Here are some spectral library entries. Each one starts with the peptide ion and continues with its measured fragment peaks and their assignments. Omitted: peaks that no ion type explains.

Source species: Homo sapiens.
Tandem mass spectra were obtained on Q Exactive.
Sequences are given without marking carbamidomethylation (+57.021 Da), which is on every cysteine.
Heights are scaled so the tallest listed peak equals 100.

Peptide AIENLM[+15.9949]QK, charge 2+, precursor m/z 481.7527
84.045 : 7.2 = imm. E-H2O
84.081 : 9.8 = imm. K-NH3
86.097 : 83.5 = imm. L/I
101.071 : 9.1 = imm. Q
102.055 : 10.4 = imm. E
129.102 : 16.9 = y1-H2O
130.086 : 11.1 = y1-NH3
147.112 : 16.2 = y1
157.133 : 100.0 = a2
185.128 : 26.4 = b2
215.139 : 16.7 = int(IE-CO)
243.134 : 4.4 = int(IE)
244.093 : 2.4 = int(EN)
257.159 : 4.7 = y2-H2O
258.144 : 6.8 = y2-NH3
275.171 : 6.1 = y2
422.206 : 6.0 = y3
535.291 : 3.9 = y4
585.333 : 4.6 = y5-CH4SO
649.334 : 14.1 = y5
714.376 : 15.2 = y6-CH4SO
761.350 : 5.4 = y6-NH3
778.375 : 24.9 = y6
P(correct): 99%

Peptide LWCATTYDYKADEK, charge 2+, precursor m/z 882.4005
129.102 : 26.9 = y1-H2O
133.043 : 23.0 = imm. C(cam)
147.112 : 19.2 = y1
159.091 : 29.6 = imm. W
258.144 : 19.1 = y2-H2O
272.175 : 73.8 = a2
276.155 : 22.7 = y2
300.171 : 100.0 = b2
460.202 : 30.7 = b3
462.216 : 26.7 = y4
732.822 : 45.9 = y12(2+)
753.379 : 44.3 = y6
868.406 : 26.2 = y7
1132.524 : 35.2 = y9
1133.511 : 16.4 = y9 iso1
1233.554 : 47.4 = y10
1234.574 : 33.5 = y10 iso1
1304.599 : 53.3 = y11
1464.634 : 63.9 = y12
P(correct): 99%

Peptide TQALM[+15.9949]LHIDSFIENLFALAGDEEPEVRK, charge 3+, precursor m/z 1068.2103
228.133 : 5.5 = int(NL)
230.113 : 18.4 = b2
244.092 : 8.2 = int(EN)
301.150 : 18.0 = b3
303.213 : 7.7 = y2
332.197 : 7.7 = int(LFA)
357.176 : 17.3 = int(IEN)
402.281 : 11.0 = y3
565.277 : 12.1 = y10(2+)
621.822 : 8.9 = y11(2+)
628.383 : 38.9 = y5
628.814 : 6.0 = b11-NH3(2+)
637.318 : 9.8 = b11(2+)
657.333 : 10.5 = y12(2+)
693.861 : 9.1 = b12(2+)
730.869 : 11.2 = y13(2+)
749.869 : 6.3 = b13-NH3(2+)
757.420 : 17.1 = y6
758.380 : 22.9 = b13(2+)
783.409 : 7.3 = a7
806.398 : 9.2 = b14-H2O(2+)
806.891 : 13.4 = b14-NH3(2+)
811.417 : 7.2 = b7
815.399 : 42.9 = b14(2+)
862.937 : 5.6 = b15-H2O(2+)
863.437 : 8.0 = b15-NH3(2+)
871.940 : 49.4 = b15(2+)
886.459 : 25.8 = y7
924.485 : 9.5 = b8
936.967 : 8.0 = b16-NH3(2+)
937.472 : 10.3 = b16-NH3(2+) iso1
945.473 : 8.4 = b16(2+)
972.489 : 9.0 = b17-NH3(2+)
981.000 : 7.6 = b17(2+)
1001.477 : 22.1 = y8
1039.531 : 6.2 = b9
1040.519 : 7.3 = y9-H2O
1058.509 : 100.0 = y9
1111.552 : 6.3 = y10-H2O
1129.546 : 87.2 = y10
1242.632 : 49.8 = y11
1255.618 : 6.5 = b11-H2O
1265.134 : 8.0 = y22(2+)
1265.645 : 14.9 = y22(2+) iso1
1273.615 : 14.9 = b11
1313.667 : 51.4 = y12
1386.698 : 14.7 = b12
1460.740 : 42.0 = y13
1515.759 : 10.9 = b13
1629.811 : 10.7 = b14
1742.864 : 7.0 = b15
1743.867 : 8.7 = b15 iso1
1889.933 : 5.2 = b16
P(correct): 99%

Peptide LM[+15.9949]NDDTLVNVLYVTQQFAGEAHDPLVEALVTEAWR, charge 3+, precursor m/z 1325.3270
375.169 : 13.2 = b3
432.234 : 20.3 = y3
605.221 : 13.5 = b5
662.321 : 29.4 = y5
688.258 : 14.5 = b6-H2O
689.248 : 16.7 = b6-NH3
706.271 : 26.1 = b6
755.353 : 14.3 = b7-CH4SO
761.394 : 16.9 = y6
819.364 : 18.9 = b7
854.423 : 19.3 = b8-CH4SO
900.417 : 16.4 = b8-H2O
918.423 : 19.3 = b8
945.514 : 23.5 = y8
1032.466 : 13.0 = b9
1056.030 : 12.4 = y19(2+)
1056.531 : 26.0 = y9-H2O
1074.555 : 25.8 = y9
1131.534 : 20.7 = b10
1234.616 : 62.6 = y22(2+)
1275.630 : 13.6 = y23-NH3(2+)
1284.157 : 39.9 = y23(2+)
1365.680 : 59.1 = y24(2+)
1383.757 : 100.0 = y12
1389.686 : 30.9 = b12-H2O
1422.219 : 81.1 = y25(2+)
1471.773 : 30.2 = y26(2+)
1498.783 : 25.7 = y13
1528.775 : 88.2 = y27(2+)
1578.304 : 34.8 = y28(2+)
1578.805 : 74.8 = y28(2+) iso1
1634.848 : 22.7 = y29(2+)
1706.874 : 21.5 = y15
1742.896 : 15.2 = y31(2+)
1799.916 : 25.8 = b16-CH4SO
1892.939 : 18.9 = y17
1963.991 : 13.2 = y18
P(correct): 99%